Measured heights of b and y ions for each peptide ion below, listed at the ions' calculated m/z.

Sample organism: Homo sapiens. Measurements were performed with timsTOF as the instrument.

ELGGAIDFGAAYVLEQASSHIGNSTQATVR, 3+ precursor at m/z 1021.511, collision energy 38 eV
-----
300.155 305 <b3>
357.177 290 <b4>
428.214 468 <b5>
541.298 339 <b6>
574.331 238 <y5>
592.313 486 <y11^2>
635.829 238 <y12^2>
656.325 155 <b7>
675.378 362 <y6>
679.345 381 <y13^2>
762.410 222 <y7>
778.892 234 <y15^2>
803.393 245 <b8>
843.414 249 <y16^2>
876.453 230 <y8>
899.956 324 <y17^2>
931.452 181 <b10>
933.475 196 <y9>
949.490 471 <y18^2>
1002.489 177 <b11>
1031.022 347 <y19^2>
1046.559 189 <y10>
1065.529 298 <b21^2>
1066.540 324 <y20^2>
1102.059 411 <y21^2>
1130.569 999 <y22^2>
1165.552 166 <b12>
1204.104 158 <y23^2>
1261.617 422 <y24^2>
1264.621 166 <b13>
1309.130 204 <b26^2>
1318.159 230 <y25^2>
1344.649 158 <b27^2>
1353.678 283 <y26^2>
1382.188 151 <y27^2>
1410.699 275 <y28^2>
-----

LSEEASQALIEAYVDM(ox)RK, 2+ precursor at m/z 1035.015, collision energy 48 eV
-----
450.249 503 <y3>
664.345 225 <y5>
745.336 999 <b7>
1140.572 287 <y9>
1253.656 805 <y10>
-----

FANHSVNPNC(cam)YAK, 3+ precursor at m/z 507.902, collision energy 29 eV
-----
333.156 150 <b3>
376.673 313 <y6^2>
381.213 209 <y3>
470.215 364 <b4>
483.229 539 <y8^2>
491.230 301 <b9^2>
541.244 919 <y4>
557.247 464 <b5>
595.275 222 <y10^2>
655.287 748 <y5>
656.315 393 <b6>
687.815 706 <y12^2>
752.340 999 <y6>
770.358 146 <b7>
866.383 121 <y7>
867.411 289 <b8>
981.454 255 <b9>
1052.483 242 <y9>
-----

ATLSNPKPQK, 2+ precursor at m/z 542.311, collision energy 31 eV
-----
275.171 616 <y2>
372.224 999 <y3>
373.208 547 <b4>
487.251 194 <b5>
500.319 289 <y4>
597.372 801 <y5>
711.415 534 <y6>
712.399 340 <b7>
798.447 702 <y7>
809.452 233 <b8>
911.531 392 <y8>
937.510 357 <b9>
1012.579 379 <y9>
-----

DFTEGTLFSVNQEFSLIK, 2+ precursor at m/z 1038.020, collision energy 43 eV
-----
260.197 347 <y2>
364.150 264 <b3>
373.281 548 <y3>
460.313 305 <y4>
493.193 999 <b4>
550.214 257 <b5>
607.381 680 <y5>
651.262 437 <b6>
736.424 375 <y6>
764.346 291 <b7>
864.483 479 <y7>
911.415 666 <b8>
978.525 971 <y8>
998.447 548 <b9>
1077.594 756 <y9>
1097.515 229 <b10>
1164.626 930 <y10>
1211.558 257 <b11>
1311.694 479 <y11>
1339.616 451 <b12>
1424.778 742 <y12>
1468.659 340 <b13>
1582.848 291 <y14>
1615.728 291 <b14>
-----

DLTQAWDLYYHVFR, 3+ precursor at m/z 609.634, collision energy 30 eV
-----
279.661 729 <y4^2>
361.193 912 <y5^2>
421.256 722 <y3>
442.724 744 <y6^2>
458.225 569 <b4>
499.266 707 <y7^2>
529.262 423 <b5>
556.780 868 <y8^2>
558.315 379 <y4>
649.819 547 <y9^2>
685.338 955 <y10^2>
715.341 561 <b6>
721.378 467 <y5>
749.367 379 <y11^2>
799.891 999 <y12^2>
856.433 729 <y13^2>
884.441 248 <y6>
997.525 350 <y7>
1112.552 299 <y8>
1298.632 204 <y9>
1369.669 299 <y10>
-----

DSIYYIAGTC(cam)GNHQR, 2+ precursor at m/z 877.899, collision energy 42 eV
-----
316.150 895 <b3>
554.279 430 <y4>
872.379 465 <y7>
929.401 325 <y8>
984.467 999 <b9>
1113.522 871 <y10>
-----

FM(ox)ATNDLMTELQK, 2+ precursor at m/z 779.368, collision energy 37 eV
-----
275.171 666 <y2>
295.111 999 <b2>
366.148 370 <b3>
388.255 651 <y3>
467.196 621 <b4>
517.298 414 <y4>
581.239 333 <b5>
618.346 333 <y5>
749.386 215 <y6>
809.350 200 <b7>
862.470 429 <y7>
940.390 570 <b8>
977.497 429 <y8>
1091.540 422 <y9>
1170.481 259 <b10>
1192.588 296 <y10>
1263.625 548 <y11>
1410.660 333 <y12>
-----

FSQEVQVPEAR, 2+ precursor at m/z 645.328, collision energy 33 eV
-----
246.156 291 <y2>
363.166 72 <b3>
375.199 232 <y3>
472.251 999 <y4>
492.209 355 <b4>
571.320 695 <y5>
591.277 268 <b5>
699.378 723 <y6>
719.336 193 <b6>
798.447 662 <y7>
818.404 286 <b7>
915.457 77 <b8>
927.489 113 <y8>
1055.548 268 <y9>
1142.580 95 <y10>
-----